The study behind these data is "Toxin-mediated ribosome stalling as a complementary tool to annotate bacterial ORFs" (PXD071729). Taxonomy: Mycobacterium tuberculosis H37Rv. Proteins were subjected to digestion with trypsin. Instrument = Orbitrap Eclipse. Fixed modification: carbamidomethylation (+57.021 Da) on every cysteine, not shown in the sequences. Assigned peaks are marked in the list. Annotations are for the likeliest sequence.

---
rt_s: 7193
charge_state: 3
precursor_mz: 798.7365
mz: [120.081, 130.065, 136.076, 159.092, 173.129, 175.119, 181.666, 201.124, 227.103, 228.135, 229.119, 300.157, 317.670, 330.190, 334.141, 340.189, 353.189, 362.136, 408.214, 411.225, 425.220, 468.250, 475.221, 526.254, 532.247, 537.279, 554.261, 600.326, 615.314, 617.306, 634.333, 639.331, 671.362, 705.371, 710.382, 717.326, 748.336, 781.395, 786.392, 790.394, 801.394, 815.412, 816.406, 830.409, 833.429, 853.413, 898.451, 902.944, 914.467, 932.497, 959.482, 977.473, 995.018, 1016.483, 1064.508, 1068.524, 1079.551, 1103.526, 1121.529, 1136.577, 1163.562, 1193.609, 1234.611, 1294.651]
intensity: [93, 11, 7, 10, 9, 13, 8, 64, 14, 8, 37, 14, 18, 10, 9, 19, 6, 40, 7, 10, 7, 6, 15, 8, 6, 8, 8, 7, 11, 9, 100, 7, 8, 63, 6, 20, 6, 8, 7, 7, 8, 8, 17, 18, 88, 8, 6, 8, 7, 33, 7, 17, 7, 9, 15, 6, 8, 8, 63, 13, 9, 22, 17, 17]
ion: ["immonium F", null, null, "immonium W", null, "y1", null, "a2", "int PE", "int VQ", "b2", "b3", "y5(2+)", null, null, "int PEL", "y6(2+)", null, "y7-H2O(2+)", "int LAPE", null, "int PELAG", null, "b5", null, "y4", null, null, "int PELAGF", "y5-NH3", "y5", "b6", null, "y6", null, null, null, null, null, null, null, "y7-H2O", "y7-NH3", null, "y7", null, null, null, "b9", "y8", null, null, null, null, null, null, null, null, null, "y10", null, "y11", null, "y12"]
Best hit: DLAPELAGFWTGGFVQAPFNTR
Probability: 0.99
Molecular formula: C112H160N28O31; Calculated mass: 2393.1804 Da; Error: +3.0 ppm; Matched intensity: 64%; Cleavages seen: 14 of 21; From protein: Trans-acting enoyl reductase (Rv2953, P9WGV5); Taxon: Mycobacterium tuberculosis; Neutral mass: 2393.188 Da